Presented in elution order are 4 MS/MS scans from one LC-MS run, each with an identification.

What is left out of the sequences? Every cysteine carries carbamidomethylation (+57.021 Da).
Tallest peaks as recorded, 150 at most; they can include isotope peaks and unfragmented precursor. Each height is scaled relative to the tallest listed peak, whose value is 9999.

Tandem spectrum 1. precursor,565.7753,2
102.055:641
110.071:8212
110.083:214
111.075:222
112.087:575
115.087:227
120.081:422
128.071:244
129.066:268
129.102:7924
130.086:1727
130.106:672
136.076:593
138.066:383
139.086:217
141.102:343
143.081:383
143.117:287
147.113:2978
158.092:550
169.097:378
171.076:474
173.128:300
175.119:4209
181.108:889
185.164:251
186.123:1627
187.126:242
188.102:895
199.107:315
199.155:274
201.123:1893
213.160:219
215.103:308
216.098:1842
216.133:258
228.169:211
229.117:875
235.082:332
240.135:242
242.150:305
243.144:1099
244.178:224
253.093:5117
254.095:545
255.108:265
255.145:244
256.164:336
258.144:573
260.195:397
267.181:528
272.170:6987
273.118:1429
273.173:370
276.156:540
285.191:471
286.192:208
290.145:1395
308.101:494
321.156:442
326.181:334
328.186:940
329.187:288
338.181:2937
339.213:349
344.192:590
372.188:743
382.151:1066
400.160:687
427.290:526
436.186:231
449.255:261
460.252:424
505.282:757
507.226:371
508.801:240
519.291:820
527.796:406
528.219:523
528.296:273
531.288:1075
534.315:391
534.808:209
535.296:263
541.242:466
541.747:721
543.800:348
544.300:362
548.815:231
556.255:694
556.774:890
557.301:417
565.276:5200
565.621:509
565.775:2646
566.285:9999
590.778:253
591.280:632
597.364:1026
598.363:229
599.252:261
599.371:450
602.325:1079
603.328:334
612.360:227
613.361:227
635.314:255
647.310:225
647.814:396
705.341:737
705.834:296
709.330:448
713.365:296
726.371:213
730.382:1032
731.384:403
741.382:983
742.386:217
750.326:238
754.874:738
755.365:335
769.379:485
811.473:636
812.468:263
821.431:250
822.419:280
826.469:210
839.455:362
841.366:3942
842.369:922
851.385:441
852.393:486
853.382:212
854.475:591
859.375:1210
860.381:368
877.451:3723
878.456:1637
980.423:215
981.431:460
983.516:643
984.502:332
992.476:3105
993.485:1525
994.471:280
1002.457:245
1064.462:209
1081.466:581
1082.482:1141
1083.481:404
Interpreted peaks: 175.119 y1; 290.145 y2; 460.252 y4; 531.288 y5; 602.325 y6; 730.382 y7; 877.451 y8; 992.476 y9; 253.093 b2; 400.160 b3; 528.219 b4; 599.252 b5; 158.092 y1-NH3; 273.118 y2-NH3; 235.082 b2-H2O; 382.151 b3-H2O; 242.150 internal-AGL; 110.071 imm(H); 112.087 imm(R-NH3); 120.081 imm(F); 111.075 imm(H) isotope; 254.095 b2 isotope; 603.328 y6 isotope; 731.384 y7 isotope; 878.456 y8 isotope; 993.485 y9 isotope
Putative IDs:
- HDFQAAGLDR as its M+1 isotope - 99%
Calculated mass: 1128.5312 Da; Neutral mass: 1129.536 Da (M+1 peak)

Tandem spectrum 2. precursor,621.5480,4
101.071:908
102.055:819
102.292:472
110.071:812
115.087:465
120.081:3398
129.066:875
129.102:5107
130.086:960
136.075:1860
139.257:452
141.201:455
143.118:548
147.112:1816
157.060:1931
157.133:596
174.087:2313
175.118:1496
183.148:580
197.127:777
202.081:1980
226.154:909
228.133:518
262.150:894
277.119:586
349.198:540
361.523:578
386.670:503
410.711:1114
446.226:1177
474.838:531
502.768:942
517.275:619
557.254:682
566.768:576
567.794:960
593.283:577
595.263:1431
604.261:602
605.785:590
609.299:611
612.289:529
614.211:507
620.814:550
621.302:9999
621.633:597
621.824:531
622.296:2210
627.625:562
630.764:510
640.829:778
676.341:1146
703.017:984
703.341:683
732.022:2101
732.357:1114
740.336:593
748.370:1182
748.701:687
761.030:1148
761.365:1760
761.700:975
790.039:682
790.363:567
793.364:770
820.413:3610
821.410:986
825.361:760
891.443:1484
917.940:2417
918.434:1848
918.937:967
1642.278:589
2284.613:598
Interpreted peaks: 175.118 y1; 595.263 y4; 820.413 y6; 410.711 y6++; 891.443 y7; 446.226 y7++; 502.768 y8++; 640.829 y10++; 676.341 y11++; 917.940 y16++; 612.289 y16+++; 703.017 y19+++; 732.022 y20+++; 761.030 y21+++; 790.039 y22+++; 202.081 b2; 174.087 a2; 226.154 internal-KP; 277.119 internal-FE; 102.055 imm(E); 120.081 imm(F); 136.075 imm(Y); 732.357 y20+++ isotope; 761.365 y21+++ isotope; 761.700 y21+++ 2nd isotope; 821.410 y6 isotope; 918.434 y16++ isotope; 918.937 y16++ 2nd isotope
Putative IDs:
- NSSSGSKPEAADAFEIAPKPCYR as its M+1 isotope - 99%
Calculated mass: 2481.1594 Da; Neutral mass: 2482.163 Da (M+1 peak)

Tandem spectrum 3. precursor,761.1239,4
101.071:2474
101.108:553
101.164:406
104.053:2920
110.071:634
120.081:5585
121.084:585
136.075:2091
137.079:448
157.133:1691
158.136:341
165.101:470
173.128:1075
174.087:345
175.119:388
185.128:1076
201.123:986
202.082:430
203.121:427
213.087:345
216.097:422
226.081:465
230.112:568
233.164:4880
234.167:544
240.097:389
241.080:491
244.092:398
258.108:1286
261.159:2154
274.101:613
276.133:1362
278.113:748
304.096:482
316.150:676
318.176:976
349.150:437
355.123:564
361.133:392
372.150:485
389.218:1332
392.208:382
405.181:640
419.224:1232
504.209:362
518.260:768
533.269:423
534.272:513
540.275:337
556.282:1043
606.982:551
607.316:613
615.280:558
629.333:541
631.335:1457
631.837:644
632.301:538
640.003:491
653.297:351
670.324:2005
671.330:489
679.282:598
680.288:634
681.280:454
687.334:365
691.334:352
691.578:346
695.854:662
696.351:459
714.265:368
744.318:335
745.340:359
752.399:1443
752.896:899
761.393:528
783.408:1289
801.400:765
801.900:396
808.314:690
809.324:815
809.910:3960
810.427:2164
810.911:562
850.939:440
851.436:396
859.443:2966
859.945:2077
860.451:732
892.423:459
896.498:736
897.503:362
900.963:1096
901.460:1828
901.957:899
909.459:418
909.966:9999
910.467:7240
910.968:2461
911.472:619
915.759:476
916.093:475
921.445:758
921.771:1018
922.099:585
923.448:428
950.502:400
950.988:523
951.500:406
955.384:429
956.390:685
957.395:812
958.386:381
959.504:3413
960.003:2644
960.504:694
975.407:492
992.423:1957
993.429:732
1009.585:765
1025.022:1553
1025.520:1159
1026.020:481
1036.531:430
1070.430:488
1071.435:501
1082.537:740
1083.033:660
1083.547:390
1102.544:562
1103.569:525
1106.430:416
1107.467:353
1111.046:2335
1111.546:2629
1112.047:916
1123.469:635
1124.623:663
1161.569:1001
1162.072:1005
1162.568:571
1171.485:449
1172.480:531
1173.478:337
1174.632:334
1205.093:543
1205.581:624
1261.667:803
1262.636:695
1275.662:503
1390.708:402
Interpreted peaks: 318.176 y3; 419.224 y4; 556.282 y5; 670.324 y6; 783.408 y7; 392.208 y7++; 896.498 y8; 1009.585 y9; 1261.667 y11; 631.335 y11++; 1390.708 y12; 695.854 y12++; 752.399 y13++; 809.910 y14++; 540.275 y14+++; 859.443 y15++; 909.966 y16++; 606.982 y16+++; 959.504 y17++; 640.003 y17+++; 1025.022 y18++; 1082.537 y19++; 1111.046 y20++; 1161.569 y21++; 1205.093 y22++; 261.159 b2; 389.218 b3; 518.260 b4; 632.301 b5; 992.423 b9; 1123.469 b10; 653.297 y6-NH3; 801.400 y14-NH3++; 850.939 y15-NH3++; 900.963 y16-H2O++; 901.460 y16-NH3++; 950.502 y17-H2O++; 950.988 y17-NH3++; 615.280 b5-NH3; 975.407 b9-NH3; 233.164 a2; 173.128 internal-VT-CO; 174.087 internal-NS-CO; 201.123 internal-VT; 202.082 internal-NS; 216.097 internal-TN; 226.081 internal-EN-H2O; 230.112 internal-QE-CO; 240.097 internal-QE-H2O; 244.092 internal-EN; 258.108 internal-QE; 274.101 internal-TGD; 276.133 internal-FQ; 304.096 internal-GDM; 316.150 internal-TVD; 361.133 internal-STGD; 372.150 internal-QEN; 101.071 imm(Q); 101.108 imm(K); 104.053 imm(M); 110.071 imm(H); 120.081 imm(F); 121.084 imm(F) isotope; 234.167 a2 isotope; 607.316 y16+++ isotope; 631.837 y11++ isotope; 671.330 y6 isotope; 696.351 y12++ isotope; 752.896 y13++ isotope; 801.900 y14-NH3++ isotope; 851.436 y15-NH3++ isotope; 859.945 y15++ isotope; 860.451 y15++ 2nd isotope; 897.503 y8 isotope; 901.957 y16-NH3++ isotope; 910.467 y16++ isotope; 910.968 y16++ 2nd isotope; 911.472 y16++ 3rd isotope; 960.003 y17++ isotope; 960.504 y17++ 2nd isotope; 993.429 b9 isotope; 1025.520 y18++ isotope; 1026.020 y18++ 2nd isotope; 1083.033 y19++ isotope; 1111.546 y20++ isotope; 1112.047 y20++ 2nd isotope; 1162.072 y21++ isotope; 1162.568 y21++ 2nd isotope
Putative IDs:
- IFQENSTGDMVTVDLEHDLLINHTNGK as its M+1 isotope - 99%
Calculated mass: 3039.4608 Da; Neutral mass: 3040.466 Da (M+1 peak)

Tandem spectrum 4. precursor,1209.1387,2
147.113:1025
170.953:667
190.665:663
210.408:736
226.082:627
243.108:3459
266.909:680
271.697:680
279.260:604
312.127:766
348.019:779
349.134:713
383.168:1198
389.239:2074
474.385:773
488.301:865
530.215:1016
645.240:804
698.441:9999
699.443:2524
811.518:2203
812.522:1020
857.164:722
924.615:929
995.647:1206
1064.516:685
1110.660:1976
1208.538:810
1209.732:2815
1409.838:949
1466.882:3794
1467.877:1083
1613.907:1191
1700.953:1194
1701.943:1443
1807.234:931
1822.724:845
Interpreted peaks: 147.113 y1; 389.239 y3; 488.301 y4; 698.441 y6; 811.518 y7; 924.615 y8; 995.647 y9; 1110.660 y10; 1409.838 y13; 1466.882 y14; 1613.907 y15; 1700.953 y16; 243.108 b2; 530.215 b5; 645.240 b6; 226.082 b2-NH3; 312.127 b3-H2O; 383.168 b4-H2O; 699.443 y6 isotope; 812.522 y7 isotope; 1467.877 y14 isotope; 1701.943 y16 isotope
Putative IDs:
- NQSAEDASFGSIVDALLPLVLEK as its M+1 isotope - 99%
Calculated mass: 2415.2533 Da; Neutral mass: 2416.263 Da (M+1 peak)

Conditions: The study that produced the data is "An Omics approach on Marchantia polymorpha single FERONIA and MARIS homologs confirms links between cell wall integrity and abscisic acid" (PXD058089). Source organism: Marchantia polymorpha. Protease used: trypsin. The measurements used Q Exactive Plus as the mass spectrometer and HCD for fragmentation.